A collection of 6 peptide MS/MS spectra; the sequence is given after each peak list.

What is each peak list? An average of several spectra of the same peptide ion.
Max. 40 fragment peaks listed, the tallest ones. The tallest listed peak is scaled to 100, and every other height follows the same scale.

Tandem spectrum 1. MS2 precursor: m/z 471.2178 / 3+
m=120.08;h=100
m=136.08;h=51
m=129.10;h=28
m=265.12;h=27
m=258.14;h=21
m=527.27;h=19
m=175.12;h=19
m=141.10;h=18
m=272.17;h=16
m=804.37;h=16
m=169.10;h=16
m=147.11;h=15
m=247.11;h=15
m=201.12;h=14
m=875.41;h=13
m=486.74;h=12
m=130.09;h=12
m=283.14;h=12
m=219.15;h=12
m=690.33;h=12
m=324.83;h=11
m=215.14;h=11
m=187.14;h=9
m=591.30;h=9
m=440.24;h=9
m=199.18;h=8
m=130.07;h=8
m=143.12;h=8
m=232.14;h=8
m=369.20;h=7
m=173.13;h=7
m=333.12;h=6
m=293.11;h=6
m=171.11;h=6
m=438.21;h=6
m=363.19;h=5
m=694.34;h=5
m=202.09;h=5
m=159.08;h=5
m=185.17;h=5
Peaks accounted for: 175.12: y1, 232.14: y2, 369.20: y3, 440.24: y4, 527.27: y5, 690.33: y6, 804.37: y7, 875.41: y8, 438.21: y8++, 486.74: y9++, 324.83: y9+++, 293.11: b2, 265.12: a2, 141.10: int. PA-CO, 159.08: int. SA, 169.10: int. PA, 283.14: int. PAN, 120.08: imm(F), 136.08: imm(Y)
Top candidate: EYFPANYSAHGR
Reliability: confident
Intensity explained: 62%
Backbone bonds with an ion: 10 of 11
Stretches of unproven order: E1-Y2

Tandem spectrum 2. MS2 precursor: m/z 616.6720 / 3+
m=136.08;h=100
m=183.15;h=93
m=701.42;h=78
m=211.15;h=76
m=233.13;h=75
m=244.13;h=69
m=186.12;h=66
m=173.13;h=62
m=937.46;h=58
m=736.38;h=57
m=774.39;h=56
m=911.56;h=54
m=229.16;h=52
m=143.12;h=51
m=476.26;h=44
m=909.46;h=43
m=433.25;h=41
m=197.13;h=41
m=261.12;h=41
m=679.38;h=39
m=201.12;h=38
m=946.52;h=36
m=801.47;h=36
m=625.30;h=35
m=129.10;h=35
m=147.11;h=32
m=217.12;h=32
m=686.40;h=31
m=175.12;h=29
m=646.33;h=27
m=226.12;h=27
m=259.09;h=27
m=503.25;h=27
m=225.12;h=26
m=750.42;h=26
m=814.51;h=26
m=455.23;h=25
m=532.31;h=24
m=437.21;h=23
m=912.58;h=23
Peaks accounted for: 147.11: y1, 701.42: y7, 814.51: y8, 911.56: y9, 646.33: b6, 774.39: b7, 937.46: b8, 129.10: y1-H2O, 909.46: a8, 136.08: imm(Y), 912.58: y9 iso1
Top candidate: FLGRGDQYPIALEGALK
Reliability: probable
Intensity explained: 30%
Backbone bonds with an ion: 6 of 16
Stretches of unproven order: F1-D6, A11-L16

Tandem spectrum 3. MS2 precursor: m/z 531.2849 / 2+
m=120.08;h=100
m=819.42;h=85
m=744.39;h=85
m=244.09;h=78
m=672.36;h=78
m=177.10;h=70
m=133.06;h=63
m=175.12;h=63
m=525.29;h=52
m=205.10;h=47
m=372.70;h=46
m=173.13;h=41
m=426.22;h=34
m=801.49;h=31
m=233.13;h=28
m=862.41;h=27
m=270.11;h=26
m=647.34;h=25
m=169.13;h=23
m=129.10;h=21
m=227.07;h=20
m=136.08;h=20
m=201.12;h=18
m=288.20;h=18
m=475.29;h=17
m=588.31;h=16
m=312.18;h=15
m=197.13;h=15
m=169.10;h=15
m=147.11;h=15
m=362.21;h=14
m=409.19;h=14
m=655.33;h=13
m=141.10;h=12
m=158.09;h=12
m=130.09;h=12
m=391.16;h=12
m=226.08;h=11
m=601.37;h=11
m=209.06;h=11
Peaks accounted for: 147.11: y1, 362.21: y3, 475.29: y4, 647.34: y6, 744.39: y7, 372.70: y7++, 205.10: b2, 129.10: y1-H2O, 130.09: y1-NH3, 177.10: a2, 270.11: int. PGD, 120.08: imm(F)
Top candidate: GFLPGDLSQK
Reliability: confident
Intensity explained: 36%
Backbone bonds with an ion: 6 of 9
Stretches of unproven order: G1-F2, G5-D6, S8-Q9

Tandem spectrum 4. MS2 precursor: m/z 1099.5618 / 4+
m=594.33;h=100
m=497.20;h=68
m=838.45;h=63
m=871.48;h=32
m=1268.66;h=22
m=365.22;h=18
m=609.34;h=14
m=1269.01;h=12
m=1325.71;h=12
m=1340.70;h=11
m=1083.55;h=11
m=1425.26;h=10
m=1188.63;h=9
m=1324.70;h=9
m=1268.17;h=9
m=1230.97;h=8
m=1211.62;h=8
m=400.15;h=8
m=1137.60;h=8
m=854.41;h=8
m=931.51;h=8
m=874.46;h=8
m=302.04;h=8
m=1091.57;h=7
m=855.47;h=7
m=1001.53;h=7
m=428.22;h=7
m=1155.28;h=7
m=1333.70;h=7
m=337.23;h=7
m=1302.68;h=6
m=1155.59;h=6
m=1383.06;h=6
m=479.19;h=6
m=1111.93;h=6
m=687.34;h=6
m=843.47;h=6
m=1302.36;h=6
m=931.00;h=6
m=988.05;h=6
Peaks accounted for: 400.15: y3, 497.20: y4, 854.41: y7, 1137.60: y21++, 1111.93: y31+++, 1230.97: y34+++, 1268.66: y35+++, 1302.36: y36+++, 1383.06: y39+++, 874.46: b17++, 931.00: b18++, 1211.62: b23++, 1268.17: b24++, 1324.70: b25++, 479.19: y4-H2O, 687.34: b7-H2O, 931.51: b18++ iso1, 1269.01: y35+++ iso1, 1302.68: y36+++ iso1
Top candidate: FTGANTLEVEGENGKTVINFDNAIIAAGSRPIQLPFIPHED
Reliability: probable
Intensity explained: 38%
Backbone bonds with an ion: 14 of 40
Stretches of unproven order: F1-T2, G3-N5, E8-E10, G11-V17, N19-F20, D21-A23, A26-L34, P35-I37, H39-D41

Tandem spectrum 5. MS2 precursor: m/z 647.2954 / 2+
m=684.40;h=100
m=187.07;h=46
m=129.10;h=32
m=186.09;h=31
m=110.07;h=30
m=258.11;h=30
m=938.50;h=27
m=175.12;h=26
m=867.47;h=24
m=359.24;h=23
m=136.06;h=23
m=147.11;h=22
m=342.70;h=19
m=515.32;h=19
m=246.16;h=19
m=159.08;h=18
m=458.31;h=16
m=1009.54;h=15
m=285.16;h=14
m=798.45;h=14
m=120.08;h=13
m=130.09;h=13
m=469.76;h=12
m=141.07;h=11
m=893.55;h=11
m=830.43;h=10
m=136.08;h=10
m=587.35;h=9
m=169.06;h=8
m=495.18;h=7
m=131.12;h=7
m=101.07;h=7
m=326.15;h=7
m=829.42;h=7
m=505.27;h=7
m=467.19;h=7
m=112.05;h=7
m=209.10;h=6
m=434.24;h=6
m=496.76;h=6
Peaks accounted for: 175.12: y1, 246.16: y2, 359.24: y3, 458.31: y4, 587.35: y5, 684.40: y6, 342.70: y6++, 798.45: y7, 187.07: b2, 258.11: b3, 867.47: y8-H3PO4, 434.24: y8-H3PO4++, 938.50: y9-H3PO4, 469.76: y9-H3PO4++, 1009.54: y10-H3PO4, 505.27: y10-H3PO4++, 169.06: b2-H2O, 159.08: a2
Top candidate: GEAAS(+79.97)NPEVIAR
Reliability: confident
Intensity explained: 58%
Backbone bonds with an ion: 9 of 11
Stretches of unproven order: G1-E2, A4-S5

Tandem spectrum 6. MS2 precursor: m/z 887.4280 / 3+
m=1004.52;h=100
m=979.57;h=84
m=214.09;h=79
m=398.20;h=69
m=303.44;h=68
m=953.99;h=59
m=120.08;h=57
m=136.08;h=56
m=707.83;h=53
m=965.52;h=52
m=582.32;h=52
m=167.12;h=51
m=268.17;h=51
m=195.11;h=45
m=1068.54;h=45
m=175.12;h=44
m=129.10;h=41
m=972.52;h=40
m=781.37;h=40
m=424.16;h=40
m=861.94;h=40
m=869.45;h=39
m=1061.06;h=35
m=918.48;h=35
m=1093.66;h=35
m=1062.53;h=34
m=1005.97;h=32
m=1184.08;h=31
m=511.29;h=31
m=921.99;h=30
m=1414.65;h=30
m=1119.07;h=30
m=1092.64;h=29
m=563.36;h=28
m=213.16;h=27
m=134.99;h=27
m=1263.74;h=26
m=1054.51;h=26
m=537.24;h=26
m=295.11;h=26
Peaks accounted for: 175.12: y1, 965.52: y8, 1005.97: y18++, 1062.53: y19++, 1119.07: y20++, 295.11: b2, 424.16: b3, 537.24: b4, 120.08: imm(F)
Top candidate: FM(+15.99)ELIDALAQETADMPLHVQTDR
Reliability: probable
Intensity explained: 20%
Backbone bonds with an ion: 6 of 22
Stretches of unproven order: F1-M2, D6-M15, P16-D22

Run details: The biological material was derived from Escherichia coli. Fragmentation method: HCD.